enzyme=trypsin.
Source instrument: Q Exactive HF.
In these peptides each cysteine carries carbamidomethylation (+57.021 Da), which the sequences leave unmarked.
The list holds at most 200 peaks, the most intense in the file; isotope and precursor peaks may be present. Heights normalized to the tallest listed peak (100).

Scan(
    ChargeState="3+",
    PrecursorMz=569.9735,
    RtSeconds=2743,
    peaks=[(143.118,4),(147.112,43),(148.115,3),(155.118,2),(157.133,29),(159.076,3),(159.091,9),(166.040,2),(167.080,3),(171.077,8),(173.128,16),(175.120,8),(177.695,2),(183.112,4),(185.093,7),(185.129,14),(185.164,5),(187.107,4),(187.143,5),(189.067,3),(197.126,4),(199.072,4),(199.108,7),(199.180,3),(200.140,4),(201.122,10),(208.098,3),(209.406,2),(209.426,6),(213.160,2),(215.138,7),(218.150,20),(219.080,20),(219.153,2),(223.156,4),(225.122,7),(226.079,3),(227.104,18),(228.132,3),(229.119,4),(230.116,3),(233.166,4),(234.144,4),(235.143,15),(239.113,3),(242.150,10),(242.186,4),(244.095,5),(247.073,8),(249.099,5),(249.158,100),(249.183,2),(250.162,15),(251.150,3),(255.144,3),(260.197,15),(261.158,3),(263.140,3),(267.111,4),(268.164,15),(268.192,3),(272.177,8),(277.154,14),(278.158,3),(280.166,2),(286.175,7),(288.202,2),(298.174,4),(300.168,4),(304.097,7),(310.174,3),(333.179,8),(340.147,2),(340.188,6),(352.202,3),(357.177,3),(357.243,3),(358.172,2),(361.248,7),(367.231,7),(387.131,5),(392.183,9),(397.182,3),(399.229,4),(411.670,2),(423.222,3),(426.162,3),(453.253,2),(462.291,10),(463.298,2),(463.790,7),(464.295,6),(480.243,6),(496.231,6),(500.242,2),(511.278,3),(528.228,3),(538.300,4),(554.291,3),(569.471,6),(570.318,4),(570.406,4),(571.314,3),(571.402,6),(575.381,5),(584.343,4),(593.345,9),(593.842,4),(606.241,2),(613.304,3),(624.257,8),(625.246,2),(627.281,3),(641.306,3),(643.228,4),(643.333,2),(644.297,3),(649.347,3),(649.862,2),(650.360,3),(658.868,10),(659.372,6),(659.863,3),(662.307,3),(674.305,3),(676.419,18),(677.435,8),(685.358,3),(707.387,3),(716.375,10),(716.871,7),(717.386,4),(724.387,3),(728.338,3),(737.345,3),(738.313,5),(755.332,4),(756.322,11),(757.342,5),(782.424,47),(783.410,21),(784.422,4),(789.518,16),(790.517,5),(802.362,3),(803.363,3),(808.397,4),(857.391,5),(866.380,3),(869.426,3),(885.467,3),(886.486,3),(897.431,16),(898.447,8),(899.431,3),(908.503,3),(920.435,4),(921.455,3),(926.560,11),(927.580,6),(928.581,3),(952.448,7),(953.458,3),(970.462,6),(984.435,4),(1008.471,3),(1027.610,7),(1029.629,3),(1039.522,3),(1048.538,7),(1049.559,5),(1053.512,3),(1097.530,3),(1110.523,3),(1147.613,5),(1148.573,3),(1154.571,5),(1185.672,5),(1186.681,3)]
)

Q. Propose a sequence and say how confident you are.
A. YLDMGTTHITLTTLK - almost certain, 99%

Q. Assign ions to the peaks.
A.
* 147.112 = y1
* 148.115 = y1 13C
* 242.186 = y2-H2O
* 249.158 = a2
* 250.162 = a2 13C
* 260.197 = y2
* 277.154 = b2
* 278.158 = b2 13C
* 304.097 = internal-DMG
* 361.248 = y3
* 392.183 = b3
* 397.182 = internal-GTTH
* 462.291 = y4
* 463.298 = y4 13C
* 463.790 = y8++
* 464.295 = y8++ 13C
* 575.381 = y5
* 584.343 = y11-H2O++
* 593.345 = y11++
* 593.842 = y11++ 13C
* 649.862 = y12-H2O++
* 650.360 = y12-NH3++
* 658.868 = y12++
* 659.372 = y12++ 13C
* 676.419 = y6
* 707.387 = y13-H2O++
* 716.375 = y13++
* 716.871 = y13++ 13C
* 789.518 = y7
* 790.517 = y7 13C
* 926.560 = y8
* 1027.610 = y9
* 1185.672 = y11
* 1186.681 = y11 13C

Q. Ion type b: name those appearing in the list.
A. b2 and b3.

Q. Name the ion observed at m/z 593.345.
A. The peak at m/z 593.345 is y11++: the last 11 residues (GTTHITLTTLK), charge 2+.

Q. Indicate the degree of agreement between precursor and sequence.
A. The error is +4.3 ppm, given a calculated m/z of 569.9710.